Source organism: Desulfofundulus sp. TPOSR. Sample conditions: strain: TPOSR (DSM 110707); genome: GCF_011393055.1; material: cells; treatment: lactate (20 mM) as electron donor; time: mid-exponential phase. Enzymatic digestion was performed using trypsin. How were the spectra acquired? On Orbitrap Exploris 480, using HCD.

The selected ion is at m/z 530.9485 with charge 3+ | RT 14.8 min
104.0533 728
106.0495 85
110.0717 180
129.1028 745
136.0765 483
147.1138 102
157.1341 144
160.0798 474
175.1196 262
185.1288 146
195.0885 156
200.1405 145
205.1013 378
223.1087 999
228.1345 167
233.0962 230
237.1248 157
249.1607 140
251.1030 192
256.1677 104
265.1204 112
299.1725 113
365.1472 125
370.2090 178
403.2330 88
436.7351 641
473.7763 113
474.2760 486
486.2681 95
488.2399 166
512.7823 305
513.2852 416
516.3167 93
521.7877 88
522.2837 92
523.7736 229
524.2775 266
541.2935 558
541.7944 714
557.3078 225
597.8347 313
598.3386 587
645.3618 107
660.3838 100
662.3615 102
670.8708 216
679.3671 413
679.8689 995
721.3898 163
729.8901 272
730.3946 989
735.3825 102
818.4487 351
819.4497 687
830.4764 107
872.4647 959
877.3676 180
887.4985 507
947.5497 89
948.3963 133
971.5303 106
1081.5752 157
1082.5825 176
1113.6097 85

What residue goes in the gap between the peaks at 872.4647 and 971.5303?
The difference is 99.0656, which corresponds to valine (V), residue mass 99.0684.

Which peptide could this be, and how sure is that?
SYNLAAVPDDNRKK, 99%

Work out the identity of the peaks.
{"y1-H2O": 129.1028, "immonium Y": 136.0765, "y1": 147.1138, "a2": 223.1087, "b2-H2O": 233.0962, "b2": 251.1030, "int LAA": 256.1677, "int NLA": 299.1725, "b3": 365.1472, "int NLAA": 370.2090, "y7++": 436.7351, "y8++": 486.2681, "y9-H2O++": 512.7823, "y9++": 521.7877, "y10++": 557.3078, "y5": 660.3838, "y12-NH3++": 662.3615, "y12++": 670.8708, "y7": 872.4647, "y8": 971.5303, "y10": 1113.6097}

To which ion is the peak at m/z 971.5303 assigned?
You are looking at y8 at m/z 971.5303, which corresponds to the last 8 residues (VPDDNRKK), charge 1+.

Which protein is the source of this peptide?
DUF262 domain-containing protein (SAMN02745219_00395, A0A1M6BD35, Desulfofundulus thermosubterraneus), residues 234 to 247.